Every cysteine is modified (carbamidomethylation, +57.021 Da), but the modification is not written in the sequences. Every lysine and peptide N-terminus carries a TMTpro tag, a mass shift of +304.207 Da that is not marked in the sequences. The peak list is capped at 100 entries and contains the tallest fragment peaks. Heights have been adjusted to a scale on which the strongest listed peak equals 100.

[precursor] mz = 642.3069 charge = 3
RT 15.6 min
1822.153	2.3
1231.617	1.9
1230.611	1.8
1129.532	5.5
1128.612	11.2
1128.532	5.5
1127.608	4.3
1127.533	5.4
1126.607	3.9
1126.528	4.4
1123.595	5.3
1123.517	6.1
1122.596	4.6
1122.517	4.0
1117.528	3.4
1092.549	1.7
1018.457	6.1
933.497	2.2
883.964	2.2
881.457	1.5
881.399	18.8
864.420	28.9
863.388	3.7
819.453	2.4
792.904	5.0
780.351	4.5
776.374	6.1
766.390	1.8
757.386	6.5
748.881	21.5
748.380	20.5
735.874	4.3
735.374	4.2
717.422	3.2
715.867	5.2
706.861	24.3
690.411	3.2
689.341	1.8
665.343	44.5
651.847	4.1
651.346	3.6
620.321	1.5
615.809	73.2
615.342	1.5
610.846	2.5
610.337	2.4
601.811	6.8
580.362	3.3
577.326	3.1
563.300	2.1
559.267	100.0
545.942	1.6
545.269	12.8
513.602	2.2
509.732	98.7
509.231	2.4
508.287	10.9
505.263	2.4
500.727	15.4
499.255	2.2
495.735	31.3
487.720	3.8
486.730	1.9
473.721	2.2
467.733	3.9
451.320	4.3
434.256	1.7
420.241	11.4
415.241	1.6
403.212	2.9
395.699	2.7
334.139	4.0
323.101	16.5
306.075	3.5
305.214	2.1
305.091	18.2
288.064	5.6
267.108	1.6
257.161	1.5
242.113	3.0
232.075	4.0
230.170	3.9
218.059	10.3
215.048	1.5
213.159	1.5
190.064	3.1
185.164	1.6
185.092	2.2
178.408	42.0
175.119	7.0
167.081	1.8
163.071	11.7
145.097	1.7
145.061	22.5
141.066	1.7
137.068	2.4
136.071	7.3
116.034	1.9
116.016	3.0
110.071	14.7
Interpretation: EEGCTHVIVTTACGS (99%)
Formula: C72[13C]7H130N20[15N]2O29S2 | Calculated mass: 1923.8991 Da | Mass error: -0.1 ppm | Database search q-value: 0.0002 | Source protein: S-methyl-5'-thioadenosine phosphorylase (MTAP, Q13126) | Location: 83-97 | Species: Homo sapiens | Cleavage: one end was not made by the enzyme | Order not fixed by the main ion series: G14-S15
Assignments: 163.071 = y2 | 323.101 = y3 | 434.256 = b1 | 563.300 = b2 | 620.321 = b3 | 780.351 = b4 | 881.399 = b5 | 1018.457 = b6 | 509.732 = b6 2+ | 1117.528 = b7 | 559.267 = b7 2+ | 1230.611 = b8 | 615.809 = b8 2+ | 665.343 = b9 2+ | 715.867 = b10 2+ | 766.390 = b11 2+ | 145.061 = y2-H2O | 305.091 = y3-H2O | 863.388 = b5-H2O | 500.727 = b6-H2O 2+ | 706.861 = b10-H2O 2+ | 757.386 = b11-H2O 2+ | 792.904 = b12-H2O 2+ | 185.164 = internal VI-CO | 190.064 = internal GC-CO | 213.159 = internal VI | 218.059 = internal GC | 232.075 = internal AC | 110.071 = immonium H | 305.214 = tag ion | 1231.617 = b8 M+1

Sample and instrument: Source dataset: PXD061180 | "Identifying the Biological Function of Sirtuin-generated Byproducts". The sample material stems from Homo sapiens. Sample details: strain: HCT116; material: cell lysate; extract: soluble fraction after 48-58 °C heat gradient; multiplexed treatments: water control, O-acetyl-ADP-ribose, ADP-ribose, nicotinamide, NAD, AMP (1 mM each). Digestion: trypsin. For these measurements the instrument was Orbitrap Fusion Lumos and fragmentation was done by HCD.